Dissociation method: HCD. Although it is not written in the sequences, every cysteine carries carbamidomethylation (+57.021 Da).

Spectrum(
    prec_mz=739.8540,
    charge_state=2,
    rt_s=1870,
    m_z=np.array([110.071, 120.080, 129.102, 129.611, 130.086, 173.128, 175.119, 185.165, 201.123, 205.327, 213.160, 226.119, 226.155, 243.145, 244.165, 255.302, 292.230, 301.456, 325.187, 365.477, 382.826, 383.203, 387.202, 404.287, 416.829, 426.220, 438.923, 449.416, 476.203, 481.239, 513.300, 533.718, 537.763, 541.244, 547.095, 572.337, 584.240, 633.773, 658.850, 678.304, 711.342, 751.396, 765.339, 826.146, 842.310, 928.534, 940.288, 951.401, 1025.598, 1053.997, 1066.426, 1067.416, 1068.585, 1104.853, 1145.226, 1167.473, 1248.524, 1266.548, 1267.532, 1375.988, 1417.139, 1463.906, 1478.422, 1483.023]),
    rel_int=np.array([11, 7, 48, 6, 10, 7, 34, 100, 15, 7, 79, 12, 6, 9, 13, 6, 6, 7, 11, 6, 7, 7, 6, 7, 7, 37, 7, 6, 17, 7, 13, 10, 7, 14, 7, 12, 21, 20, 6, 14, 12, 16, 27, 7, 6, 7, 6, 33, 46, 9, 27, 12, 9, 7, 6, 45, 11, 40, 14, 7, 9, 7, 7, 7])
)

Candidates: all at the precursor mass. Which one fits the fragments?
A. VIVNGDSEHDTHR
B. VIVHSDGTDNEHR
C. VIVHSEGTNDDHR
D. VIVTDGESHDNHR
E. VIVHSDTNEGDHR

Answer D: VIVTDGESHDNHR.

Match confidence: firm
Ions assigned: 185.17 -> a2, 213.16 -> b2, 1167.47 -> y10, 1266.55 -> y11, 426.22 -> y3, 175.12 -> y1, 951.40 -> y8, 1066.43 -> y9, 765.34 -> y6, 584.24 -> y10++, 633.77 -> y11++, 476.20 -> y8++, 201.12 -> internal-VT, 678.30 -> y5, 541.24 -> y4, 1248.52 -> y11-H2O, 110.07 -> Imm-H, 533.72 -> y9++, 173.13 -> internal-VT-CO